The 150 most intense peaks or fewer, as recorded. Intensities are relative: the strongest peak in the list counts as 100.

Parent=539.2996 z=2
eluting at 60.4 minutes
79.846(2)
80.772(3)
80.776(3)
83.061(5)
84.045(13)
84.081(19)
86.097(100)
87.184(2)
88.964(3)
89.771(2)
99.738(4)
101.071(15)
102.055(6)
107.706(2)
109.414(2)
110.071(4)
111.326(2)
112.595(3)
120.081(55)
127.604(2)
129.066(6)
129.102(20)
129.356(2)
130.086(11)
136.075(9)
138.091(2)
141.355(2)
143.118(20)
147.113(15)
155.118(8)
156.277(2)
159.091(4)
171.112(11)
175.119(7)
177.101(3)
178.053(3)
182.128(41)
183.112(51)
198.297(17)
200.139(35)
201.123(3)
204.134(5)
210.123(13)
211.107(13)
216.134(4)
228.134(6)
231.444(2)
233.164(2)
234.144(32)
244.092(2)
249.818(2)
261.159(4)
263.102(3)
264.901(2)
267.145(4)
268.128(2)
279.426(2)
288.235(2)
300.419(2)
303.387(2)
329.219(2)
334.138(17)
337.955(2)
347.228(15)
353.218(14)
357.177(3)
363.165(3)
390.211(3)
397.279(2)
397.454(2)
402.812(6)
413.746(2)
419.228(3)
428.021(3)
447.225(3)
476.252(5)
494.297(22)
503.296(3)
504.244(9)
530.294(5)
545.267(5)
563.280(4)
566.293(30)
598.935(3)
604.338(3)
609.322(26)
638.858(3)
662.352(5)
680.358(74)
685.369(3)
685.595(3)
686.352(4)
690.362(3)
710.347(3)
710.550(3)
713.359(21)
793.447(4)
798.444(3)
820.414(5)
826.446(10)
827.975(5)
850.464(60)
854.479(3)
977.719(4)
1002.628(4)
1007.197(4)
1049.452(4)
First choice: QVGLADFLSK (0.99)
Modifications: none
Chemical formula: C49H80N12O15
Precursor error: -1.8 ppm
Matched intensity: 72%
Protein match: T-complex protein 1 subunit theta (G4VPS5)
Residues: 172-181
Species: Schistosoma mansoni
Measured neutral mass: 1076.585 Da
What each peak is:
m/z 147.113: y1+
m/z 234.144: y2+
m/z 347.228: y3+
m/z 494.297: y4+
m/z 609.322: y5+
m/z 680.358: y6+
m/z 793.447: y7+
m/z 850.464: y8+
m/z 228.134: b2+
m/z 129.102: y1-H2O+
m/z 130.086: y1-NH3+
m/z 216.134: y2-H2O+
m/z 329.219: y3-H2O+
m/z 662.352: y6-H2O+
m/z 210.123: b2-H2O+
m/z 211.107: b2-NH3+
m/z 267.145: b3-H2O+
m/z 268.128: b3-NH3+
m/z 566.293: b6-H2O+
m/z 713.359: b7-H2O+
m/z 826.446: b8-H2O+
m/z 101.071: a1+
m/z 200.139: a2+
m/z 530.294: parent-H2O++
m/z 143.118: int(GL-CO)
m/z 171.112: int(GL)
m/z 183.112: int(LS-H2O)
m/z 201.123: int(LS)
m/z 233.164: int(FL-CO)
m/z 261.159: int(FL)
m/z 263.102: int(DF)
m/z 334.138: int(ADF)
m/z 357.177: int(GLAD)
m/z 447.225: int(LADF)
m/z 84.045: immonium Q-NH3
m/z 84.081: immonium K-NH3
m/z 86.097: immonium L/I
m/z 120.081: immonium F
Likely also present: GAGDAVVGAVTDTLQSR [z=3] - b2+ 129.066, y1+ 175.119, y3+ 390.211, y4+ 503.296, y5+ 604.338, y7+ 820.414

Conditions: Organism of origin: Schistosoma mansoni. Conditions of this sample: material: esophageal fragment of adult worm; time: adult, 45 days after mouse infection. Cleavage enzyme: trypsin. The instrument in this experiment was Q Exactive HF.